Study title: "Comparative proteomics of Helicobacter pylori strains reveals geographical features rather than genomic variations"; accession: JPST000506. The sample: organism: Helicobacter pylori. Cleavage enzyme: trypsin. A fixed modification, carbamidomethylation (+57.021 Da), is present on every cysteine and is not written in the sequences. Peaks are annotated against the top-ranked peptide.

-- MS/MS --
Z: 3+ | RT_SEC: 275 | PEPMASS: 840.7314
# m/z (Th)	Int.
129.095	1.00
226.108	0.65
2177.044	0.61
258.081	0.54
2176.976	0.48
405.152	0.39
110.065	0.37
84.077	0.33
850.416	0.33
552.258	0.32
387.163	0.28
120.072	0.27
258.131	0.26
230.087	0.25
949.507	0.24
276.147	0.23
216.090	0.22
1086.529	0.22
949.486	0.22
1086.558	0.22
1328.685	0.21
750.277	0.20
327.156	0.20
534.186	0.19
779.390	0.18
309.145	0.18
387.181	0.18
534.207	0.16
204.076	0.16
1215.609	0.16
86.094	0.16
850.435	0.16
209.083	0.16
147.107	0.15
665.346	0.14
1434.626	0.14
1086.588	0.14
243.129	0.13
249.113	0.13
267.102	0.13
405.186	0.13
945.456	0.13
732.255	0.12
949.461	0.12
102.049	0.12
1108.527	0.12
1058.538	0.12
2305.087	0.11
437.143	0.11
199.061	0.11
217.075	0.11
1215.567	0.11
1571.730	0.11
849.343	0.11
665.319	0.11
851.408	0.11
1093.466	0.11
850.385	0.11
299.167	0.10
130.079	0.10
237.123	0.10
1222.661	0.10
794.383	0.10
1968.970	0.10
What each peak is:
y4 552.258
y5 665.346
y6 779.390
y7 850.435
y8 949.507
y9 1086.558
y10 1215.609
y11 1328.685
y18 2177.044
y19 2305.087
b9 1093.466
b13 1571.730
b17 1968.970
y3-H2O 387.181
PCFE internal 534.207
PCFESE internal 750.277
Imm-L/I 86.094
ID: TNKPCFESEVLEHVANLFEEK 99%
Modifications: only the fixed ones
Monoisotopic mass: 2519.2002 Da
Mass error: -11.0 ppm
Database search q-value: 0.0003
Organism: Helicobacter pylori
Order taken from the database: T1-N2, P4-E9, F18-K21